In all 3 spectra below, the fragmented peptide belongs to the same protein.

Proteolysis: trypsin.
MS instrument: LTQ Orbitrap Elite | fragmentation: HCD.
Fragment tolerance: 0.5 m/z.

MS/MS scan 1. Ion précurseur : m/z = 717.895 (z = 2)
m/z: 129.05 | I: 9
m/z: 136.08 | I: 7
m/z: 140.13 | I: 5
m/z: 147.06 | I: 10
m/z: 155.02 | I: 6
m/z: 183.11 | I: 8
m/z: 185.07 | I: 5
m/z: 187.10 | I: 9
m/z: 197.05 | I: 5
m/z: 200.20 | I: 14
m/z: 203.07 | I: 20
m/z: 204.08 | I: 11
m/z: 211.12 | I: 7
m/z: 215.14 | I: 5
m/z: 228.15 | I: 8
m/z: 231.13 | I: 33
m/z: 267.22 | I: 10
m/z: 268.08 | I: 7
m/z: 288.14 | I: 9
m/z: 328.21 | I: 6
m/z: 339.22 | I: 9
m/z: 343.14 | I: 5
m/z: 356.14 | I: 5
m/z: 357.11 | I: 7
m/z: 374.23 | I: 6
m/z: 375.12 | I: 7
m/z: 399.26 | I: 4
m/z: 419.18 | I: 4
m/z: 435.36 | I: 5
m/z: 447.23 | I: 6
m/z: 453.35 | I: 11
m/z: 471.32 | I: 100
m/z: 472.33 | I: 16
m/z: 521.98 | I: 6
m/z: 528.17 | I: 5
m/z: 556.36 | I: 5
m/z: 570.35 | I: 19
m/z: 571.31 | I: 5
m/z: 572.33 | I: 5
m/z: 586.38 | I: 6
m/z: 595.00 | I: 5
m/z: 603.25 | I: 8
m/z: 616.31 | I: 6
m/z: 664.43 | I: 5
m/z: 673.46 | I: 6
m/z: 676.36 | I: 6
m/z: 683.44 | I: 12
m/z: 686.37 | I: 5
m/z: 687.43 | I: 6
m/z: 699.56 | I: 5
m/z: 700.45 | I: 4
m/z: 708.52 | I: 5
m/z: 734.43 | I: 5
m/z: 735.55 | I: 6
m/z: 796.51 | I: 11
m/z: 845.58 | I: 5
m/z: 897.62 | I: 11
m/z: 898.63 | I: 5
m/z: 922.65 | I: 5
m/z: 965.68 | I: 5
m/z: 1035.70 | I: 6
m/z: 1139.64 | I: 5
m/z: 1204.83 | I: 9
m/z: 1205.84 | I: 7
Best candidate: TEGSYTLLVPGIGK
Posterior probability: 99%
Peak identities:
129.05 y1-H2O
136.08 immonium Y
147.06 y1
187.10 y2-NH3
203.07 a2
204.08 y2
231.13 b2
288.14 b3
356.14 y4-H2O
357.11 b4-H2O
374.23 y4
375.12 b4
453.35 y5-H2O
471.32 y5
472.33 y5 isotope
570.35 y6
571.31 y6 isotope
603.25 y12 2+
683.44 y7
734.43 b7-H2O
796.51 y8
897.62 y9
898.63 y9 isotope
1204.83 y12
1205.84 y12 isotope

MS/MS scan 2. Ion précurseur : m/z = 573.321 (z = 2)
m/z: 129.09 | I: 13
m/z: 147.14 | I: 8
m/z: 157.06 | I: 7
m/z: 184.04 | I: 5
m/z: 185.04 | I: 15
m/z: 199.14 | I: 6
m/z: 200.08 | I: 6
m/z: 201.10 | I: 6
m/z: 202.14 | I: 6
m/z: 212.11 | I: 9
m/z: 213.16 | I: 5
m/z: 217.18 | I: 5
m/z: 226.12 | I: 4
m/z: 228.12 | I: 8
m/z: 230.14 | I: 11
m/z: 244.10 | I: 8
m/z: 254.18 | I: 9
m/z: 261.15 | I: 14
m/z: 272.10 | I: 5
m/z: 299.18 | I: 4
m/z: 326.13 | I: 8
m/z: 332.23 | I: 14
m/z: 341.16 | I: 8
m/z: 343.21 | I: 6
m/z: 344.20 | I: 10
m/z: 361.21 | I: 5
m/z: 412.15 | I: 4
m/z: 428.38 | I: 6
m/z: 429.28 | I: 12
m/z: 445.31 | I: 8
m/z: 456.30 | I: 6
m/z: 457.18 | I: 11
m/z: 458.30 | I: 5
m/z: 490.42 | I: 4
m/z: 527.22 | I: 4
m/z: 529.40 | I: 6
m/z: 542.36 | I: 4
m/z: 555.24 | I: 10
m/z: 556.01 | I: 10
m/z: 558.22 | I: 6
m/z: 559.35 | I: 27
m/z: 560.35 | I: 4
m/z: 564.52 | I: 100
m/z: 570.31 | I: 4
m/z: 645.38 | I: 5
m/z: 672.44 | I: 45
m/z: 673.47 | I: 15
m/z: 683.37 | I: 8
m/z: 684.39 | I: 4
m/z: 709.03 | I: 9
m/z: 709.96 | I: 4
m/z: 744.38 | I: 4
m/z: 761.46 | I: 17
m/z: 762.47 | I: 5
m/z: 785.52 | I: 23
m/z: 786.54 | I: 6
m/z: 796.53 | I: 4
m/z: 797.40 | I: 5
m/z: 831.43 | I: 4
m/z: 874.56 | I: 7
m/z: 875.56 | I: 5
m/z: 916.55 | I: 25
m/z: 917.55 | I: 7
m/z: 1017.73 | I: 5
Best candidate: QTMILNIANK
Posterior probability: 99%
Peak identities:
129.09 y1-H2O
147.14 y1
212.11 b2-H2O
230.14 b2
244.10 y2-NH3
261.15 y2
332.23 y3
343.21 b3-H2O
344.20 b3-NH3
361.21 b3
445.31 y4
456.30 b4-H2O
457.18 b4-NH3
458.30 b4-NH3 isotope
542.36 y5-NH3
559.35 y5
560.35 y5 isotope
564.52 parent-H2O 2+
570.31 b5-NH3
672.44 y6
673.47 y6 isotope
683.37 b6-H2O
785.52 y7
796.53 b7-H2O
797.40 b7-NH3
916.55 y8
917.55 y8 isotope
1017.73 y9

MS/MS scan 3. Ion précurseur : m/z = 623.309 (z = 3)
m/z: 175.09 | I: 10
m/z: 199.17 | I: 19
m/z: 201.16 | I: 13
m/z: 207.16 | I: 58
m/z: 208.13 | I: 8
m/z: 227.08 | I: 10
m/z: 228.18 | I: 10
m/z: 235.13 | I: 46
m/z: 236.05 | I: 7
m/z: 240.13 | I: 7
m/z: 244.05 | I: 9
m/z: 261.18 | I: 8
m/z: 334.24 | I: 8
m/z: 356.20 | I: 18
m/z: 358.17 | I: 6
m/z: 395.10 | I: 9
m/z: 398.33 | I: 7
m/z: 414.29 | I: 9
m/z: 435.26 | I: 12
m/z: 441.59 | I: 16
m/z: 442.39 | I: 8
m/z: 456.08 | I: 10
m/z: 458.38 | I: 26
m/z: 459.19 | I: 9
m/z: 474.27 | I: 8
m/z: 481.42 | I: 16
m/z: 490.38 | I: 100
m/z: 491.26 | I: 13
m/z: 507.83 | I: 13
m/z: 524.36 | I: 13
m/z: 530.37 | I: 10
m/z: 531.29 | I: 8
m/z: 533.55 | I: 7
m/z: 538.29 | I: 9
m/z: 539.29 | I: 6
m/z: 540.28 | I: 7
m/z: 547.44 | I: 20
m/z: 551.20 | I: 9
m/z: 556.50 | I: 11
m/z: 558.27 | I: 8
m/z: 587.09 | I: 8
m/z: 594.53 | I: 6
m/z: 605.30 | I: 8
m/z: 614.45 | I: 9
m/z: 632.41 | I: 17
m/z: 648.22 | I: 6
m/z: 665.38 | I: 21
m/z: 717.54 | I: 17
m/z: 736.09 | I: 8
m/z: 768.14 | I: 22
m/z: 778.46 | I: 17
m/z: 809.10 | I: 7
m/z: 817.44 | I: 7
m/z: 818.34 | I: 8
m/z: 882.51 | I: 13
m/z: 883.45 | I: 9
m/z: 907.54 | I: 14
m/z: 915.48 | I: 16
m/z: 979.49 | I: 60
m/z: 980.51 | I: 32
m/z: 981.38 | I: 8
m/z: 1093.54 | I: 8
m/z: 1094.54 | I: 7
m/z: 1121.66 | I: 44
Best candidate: SFVTGLGLNPPM(ox)NPHDR
Posterior probability: 99%
Peak identities:
175.09 y1
207.16 a2
235.13 b2
334.24 b3
435.26 b4
474.27 b5-H2O
481.42 y8-H2O 2+
490.38 y8 2+
524.36 y4
533.55 b11-H2O 2+
538.29 y9-H2O 2+
547.44 y9 2+
605.30 b6
632.41 y11 2+
717.54 y13 2+
768.14 y14 2+
817.44 y15 2+
882.51 y7
979.49 y8
980.51 y8 isotope
1093.54 y9
1094.54 y9 isotope

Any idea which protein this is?
cellulase (Ccel_0755, B8I7X6, Ruminiclostridium cellulolyticum).

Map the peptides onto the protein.
TEGSYTLLVPGIGK (117-130), QTMILNIANK (467-476), SFVTGLGLNPPMNPHDR (503-519).

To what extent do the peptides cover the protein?
Covered residues: 41/646 (6%).